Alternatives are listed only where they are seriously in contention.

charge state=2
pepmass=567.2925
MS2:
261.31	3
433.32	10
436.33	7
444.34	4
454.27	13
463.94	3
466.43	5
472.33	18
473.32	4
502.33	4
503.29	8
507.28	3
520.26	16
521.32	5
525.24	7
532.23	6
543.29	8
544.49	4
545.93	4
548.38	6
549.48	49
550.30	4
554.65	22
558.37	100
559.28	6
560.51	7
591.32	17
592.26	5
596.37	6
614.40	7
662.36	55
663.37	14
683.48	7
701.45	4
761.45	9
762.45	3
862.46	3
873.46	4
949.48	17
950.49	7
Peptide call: LASTVAASGDNK
Chance of being right: 0.99
Modified residues: none
Elemental formula: C46H80N14O19
Calculated monoisotopic mass: 1132.5724 Da
Error: -1.7 ppm
Intensity explained: 72%
Bonds covered: 8 of 11
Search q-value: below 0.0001
Precursor neutral mass: 1132.570 Da
Stretches of unproven order: L1-A2, G9-D10, N11-K12
Ion assignments:
y2: 261.31
y4: 433.32
a5: 444.34
b5-H2O: 454.27
b5: 472.33
b5 M+1: 473.32
y5-NH3: 503.29
y5: 520.26
y5 M+1: 521.32
b6: 543.29
precursor-H2O 2+: 558.37
y6: 591.32
y6 M+1: 592.26
b7-H2O: 596.37
b7: 614.40
y7: 662.36
y7 M+1: 663.37
b8-H2O: 683.48
b8: 701.45
y8: 761.45
y8 M+1: 762.45
y9: 862.46
b10: 873.46
y10: 949.48
y10 M+1: 950.49

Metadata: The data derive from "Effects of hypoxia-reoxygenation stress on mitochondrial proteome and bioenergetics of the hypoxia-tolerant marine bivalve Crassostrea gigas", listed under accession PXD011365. Origin (species): Magallana gigas. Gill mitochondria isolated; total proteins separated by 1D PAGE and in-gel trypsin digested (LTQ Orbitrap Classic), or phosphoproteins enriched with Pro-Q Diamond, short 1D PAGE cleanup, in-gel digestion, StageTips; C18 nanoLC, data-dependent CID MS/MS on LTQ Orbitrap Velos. The sample: material: gill mitochondria; extract: phosphoprotein-enriched mitochondrial proteins. Digestion protease: trypsin. Low-resolution MS/MS; allow 0.5 m/z on fragment masses.